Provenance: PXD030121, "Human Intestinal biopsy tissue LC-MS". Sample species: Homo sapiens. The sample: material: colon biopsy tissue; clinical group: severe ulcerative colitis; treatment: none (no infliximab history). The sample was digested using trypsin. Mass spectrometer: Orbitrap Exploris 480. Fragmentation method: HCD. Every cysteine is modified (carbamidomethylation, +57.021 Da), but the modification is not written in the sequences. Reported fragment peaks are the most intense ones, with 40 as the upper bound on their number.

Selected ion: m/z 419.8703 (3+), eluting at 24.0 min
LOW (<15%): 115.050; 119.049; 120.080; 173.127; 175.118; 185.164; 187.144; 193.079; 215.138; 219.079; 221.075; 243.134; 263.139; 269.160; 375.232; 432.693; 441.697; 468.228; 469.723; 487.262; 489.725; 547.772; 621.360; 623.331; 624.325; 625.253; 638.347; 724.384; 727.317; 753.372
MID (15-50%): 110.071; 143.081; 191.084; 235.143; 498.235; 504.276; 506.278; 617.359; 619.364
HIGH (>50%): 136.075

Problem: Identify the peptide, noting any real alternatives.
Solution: YVGGQEHFAHL (confident, 99%)

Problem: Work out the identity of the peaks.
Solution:
imm H: 110.071
internal-GG: 115.050
imm F: 120.080
imm Y: 136.075
a2: 235.143
b2: 263.139
y2: 269.160
y8++: 469.723
y4: 487.262
y9-NH3++: 489.725
y9++: 498.235
y10++: 547.772
y5: 624.325
y6: 753.372